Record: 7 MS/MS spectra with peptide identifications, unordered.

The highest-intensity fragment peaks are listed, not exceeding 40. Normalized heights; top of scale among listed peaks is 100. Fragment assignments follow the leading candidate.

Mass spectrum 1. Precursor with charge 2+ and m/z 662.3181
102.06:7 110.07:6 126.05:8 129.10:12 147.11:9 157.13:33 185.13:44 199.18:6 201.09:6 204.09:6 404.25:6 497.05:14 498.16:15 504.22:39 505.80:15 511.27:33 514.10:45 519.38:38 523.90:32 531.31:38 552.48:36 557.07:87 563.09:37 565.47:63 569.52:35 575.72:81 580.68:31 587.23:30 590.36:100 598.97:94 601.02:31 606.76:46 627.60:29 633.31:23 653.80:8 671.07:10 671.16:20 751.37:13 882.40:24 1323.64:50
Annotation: 147.11: y1 +K, 404.25: y3 +KE, 751.37: y6 +AEM(+15.99), 882.40: y7 +M, 185.13: b2 +LA, 129.10: y1-H2O, 157.13: a2, 653.80: prec-NH3++, 102.06: imm E
Possible identities:
  LAEQMAEM(+15.99)KEK (85%)
  something else (15%)
PTMs: oxidation on M8
Mass error: +0.5 ppm

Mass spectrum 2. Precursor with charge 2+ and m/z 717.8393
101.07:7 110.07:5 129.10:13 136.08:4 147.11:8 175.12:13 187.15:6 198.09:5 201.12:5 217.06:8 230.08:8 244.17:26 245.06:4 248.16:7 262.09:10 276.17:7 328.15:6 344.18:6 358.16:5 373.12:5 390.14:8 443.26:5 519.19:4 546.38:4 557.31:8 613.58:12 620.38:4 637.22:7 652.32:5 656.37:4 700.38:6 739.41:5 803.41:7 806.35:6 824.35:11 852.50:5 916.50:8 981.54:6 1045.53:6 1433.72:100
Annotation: 147.11: y1 +K, 244.17: y2 +P, 443.26: y4 +AQ, 557.31: y5 +N, 656.37: y6 +V, 803.41: y7 +M(+15.99), 916.50: y8 +L, 1045.53: y9 +E, 262.09: b2 +M(+15.99)N, 390.14: b3 +Q, 519.19: b4 +E, 129.10: y1-H2O, 739.41: y7-CH4SO, 852.50: y8-CH4SO, 198.09: b2-CH4SO, 245.06: b2-NH3, 373.12: b3-NH3, 101.07: imm Q
Possible identities:
  M(+15.99)NQELM(+15.99)VNAQPK (99%)
PTMs: oxidation on M1 and oxidation on M6
Mass error: -0.2 ppm

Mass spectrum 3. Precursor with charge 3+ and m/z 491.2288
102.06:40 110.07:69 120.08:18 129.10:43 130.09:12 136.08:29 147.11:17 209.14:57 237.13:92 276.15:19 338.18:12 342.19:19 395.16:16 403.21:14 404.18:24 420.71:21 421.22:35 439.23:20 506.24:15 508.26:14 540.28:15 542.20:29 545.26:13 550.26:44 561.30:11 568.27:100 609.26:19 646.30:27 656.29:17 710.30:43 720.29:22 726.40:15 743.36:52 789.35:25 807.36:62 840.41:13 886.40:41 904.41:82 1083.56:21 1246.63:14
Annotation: 147.11: y1 +K, 276.15: y2 +E, 609.26: y5 +GM(+15.99)E, 710.30: y6 +T, 807.36: y7 +P, 404.18: y7++, 904.41: y8 +P, 237.13: b2 +HV, 338.18: b3 +T, 439.23: b4 +T, 568.27: b5 +E, 129.10: y1-H2O, 130.09: y1-NH3, 545.26: y5-CH4SO, 646.30: y6-CH4SO, 743.36: y7-CH4SO, 789.35: y7-H2O, 840.41: y8-CH4SO, 886.40: y8-H2O, 421.22: b4-H2O, 550.26: b5-H2O, 209.14: a2, 540.28: a5, 102.06: imm E, 110.07: imm H
Possible identities:
  HVTTEPPTGM(+15.99)EEK (99%)
PTMs: oxidation on M10
Mass error: -1.0 ppm

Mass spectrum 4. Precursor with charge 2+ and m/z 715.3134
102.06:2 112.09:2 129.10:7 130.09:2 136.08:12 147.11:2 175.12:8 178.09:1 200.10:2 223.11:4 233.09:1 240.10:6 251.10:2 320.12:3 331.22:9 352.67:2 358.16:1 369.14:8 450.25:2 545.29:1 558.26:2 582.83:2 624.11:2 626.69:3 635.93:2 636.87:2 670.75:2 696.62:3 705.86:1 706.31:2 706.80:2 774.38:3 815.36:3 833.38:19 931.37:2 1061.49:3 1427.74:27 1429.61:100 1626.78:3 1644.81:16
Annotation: 175.12: y1 +R, 331.22: y2 +R, 352.67: y5++ +EED, 833.38: y6 +E, 1061.49: y8 +LD, 240.10: b2 +(-17.03)-QQ, 369.14: b3 +E, 558.26: y4-NH3, 815.36: y6-H2O, 931.37: y7-NH3, 706.31: prec-H2O++, 706.80: prec-NH3++, 1429.61: prec, 358.16: int(ELD), 102.06: imm E, 112.09: imm R-NH3
Possible identities:
  (-17.03)-QQELDEEEDRR (99%)
PTMs: cyclisation to pyroglutamate on the N-terminus
Mass error: +0.4 ppm

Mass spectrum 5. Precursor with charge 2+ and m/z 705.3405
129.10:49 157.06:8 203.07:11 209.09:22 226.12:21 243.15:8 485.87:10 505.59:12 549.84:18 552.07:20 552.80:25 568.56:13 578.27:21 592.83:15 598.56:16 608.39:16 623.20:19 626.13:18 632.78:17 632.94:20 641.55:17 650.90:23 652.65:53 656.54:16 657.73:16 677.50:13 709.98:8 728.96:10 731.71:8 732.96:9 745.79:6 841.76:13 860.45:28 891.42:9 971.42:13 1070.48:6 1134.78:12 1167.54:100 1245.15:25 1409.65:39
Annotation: 971.42: y8, 1070.48: y9 +V, 1167.54: y10 +P, 243.15: b2 +NK, 129.10: y1-H2O, 226.12: b2-NH3
Possible identities:
  NKPVSEC(+57.02)PSYTK (90%)
PTMs: carbamidomethylation on C7
Mass error: +0.6 ppm

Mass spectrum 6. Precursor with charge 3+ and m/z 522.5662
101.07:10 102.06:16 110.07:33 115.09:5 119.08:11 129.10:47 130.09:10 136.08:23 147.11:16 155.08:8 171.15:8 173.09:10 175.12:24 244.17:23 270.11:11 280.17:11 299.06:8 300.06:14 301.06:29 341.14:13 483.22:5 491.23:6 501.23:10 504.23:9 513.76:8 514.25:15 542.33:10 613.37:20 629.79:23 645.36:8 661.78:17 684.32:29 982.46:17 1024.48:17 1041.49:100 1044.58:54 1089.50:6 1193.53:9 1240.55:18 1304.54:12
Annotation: 175.12: y1 +R, 280.17: y4++ +ERV, 1193.53: y9, 661.78: y10++ +E, 501.23: b5, 1304.54: y10-H2O, 629.79: y10-CH4SO++, 483.22: b5-H2O, 101.07: imm Q, 102.06: imm E
Possible identities:
  SGVEQDM(+15.99)EDERVR (90%)
PTMs: oxidation on M7
Mass error: -1.3 ppm

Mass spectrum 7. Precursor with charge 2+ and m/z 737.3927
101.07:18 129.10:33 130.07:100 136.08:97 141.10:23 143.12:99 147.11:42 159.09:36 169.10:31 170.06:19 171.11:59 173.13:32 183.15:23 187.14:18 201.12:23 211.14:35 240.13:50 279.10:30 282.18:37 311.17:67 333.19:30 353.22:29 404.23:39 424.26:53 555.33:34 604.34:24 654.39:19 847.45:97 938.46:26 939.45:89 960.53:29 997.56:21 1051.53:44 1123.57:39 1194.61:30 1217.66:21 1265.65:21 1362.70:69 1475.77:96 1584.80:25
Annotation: 147.11: y1 +K, 211.14: b2 +LP, 282.18: b3 +A, 353.22: b4 +A, 424.26: b5 +A, 129.10: y1-H2O, 1123.57: b12-H2O, 183.15: a2
Possible identities:
  LPAAALGDMVMASVK (90%)
PTMs: none
Mass error: -1.5 ppm

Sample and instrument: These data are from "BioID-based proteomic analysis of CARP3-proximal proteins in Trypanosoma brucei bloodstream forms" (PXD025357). The analysed material came from Trypanosoma brucei. Enzyme: trypsin. The experiment used Q Exactive as its mass spectrometer. The software merged each recognised isotope cluster into one peak at charge 1.